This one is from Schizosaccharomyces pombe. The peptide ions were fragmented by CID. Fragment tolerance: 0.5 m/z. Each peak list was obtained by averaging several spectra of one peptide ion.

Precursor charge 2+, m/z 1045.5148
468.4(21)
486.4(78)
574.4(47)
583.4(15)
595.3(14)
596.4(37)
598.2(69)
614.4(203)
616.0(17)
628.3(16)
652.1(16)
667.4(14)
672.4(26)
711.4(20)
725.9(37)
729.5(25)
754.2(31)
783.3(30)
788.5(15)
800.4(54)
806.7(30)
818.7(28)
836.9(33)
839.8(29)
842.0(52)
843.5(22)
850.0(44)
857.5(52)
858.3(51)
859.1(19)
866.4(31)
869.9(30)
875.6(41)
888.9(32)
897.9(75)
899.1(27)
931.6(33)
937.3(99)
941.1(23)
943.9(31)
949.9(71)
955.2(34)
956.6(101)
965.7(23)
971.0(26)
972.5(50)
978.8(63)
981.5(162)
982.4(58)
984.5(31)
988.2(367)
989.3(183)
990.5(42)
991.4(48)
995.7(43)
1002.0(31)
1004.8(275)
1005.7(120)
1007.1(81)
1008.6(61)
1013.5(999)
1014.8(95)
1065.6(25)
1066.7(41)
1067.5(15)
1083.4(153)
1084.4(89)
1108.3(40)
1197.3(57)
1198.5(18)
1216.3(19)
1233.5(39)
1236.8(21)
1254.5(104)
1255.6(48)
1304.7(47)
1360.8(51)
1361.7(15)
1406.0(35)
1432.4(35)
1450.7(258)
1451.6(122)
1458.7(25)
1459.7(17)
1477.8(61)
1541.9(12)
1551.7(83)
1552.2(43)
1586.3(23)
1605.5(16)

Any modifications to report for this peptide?
Yes. To report: oxidation on M4.

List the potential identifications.
DYLM(ox)TPVGNPEGADKPNKK
Reliability: confident, 99%

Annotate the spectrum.
988.2 -> y18 2+, 1450.7 -> y14, 614.4 -> y5, 1083.4 -> y10, 1451.6 -> y14 isotope, 1254.5 -> y12, 1084.4 -> y10 isotope, 1551.7 -> y15, 1007.1 -> b9, 486.4 -> y4, 800.4 -> y7, 857.5 -> y8, 1255.6 -> y12 isotope, 1233.5 -> b11, 783.3 -> y7-NH3, 729.5 -> y6, 1065.6 -> y10-H2O

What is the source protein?
Fructose-bisphosphate aldolase (fba1, P36580), residues 308 to 326.

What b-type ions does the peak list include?
b9 and b11.

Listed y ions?
y4, y5, y6, y7, y8, y10, y12, y14, y15 and y18.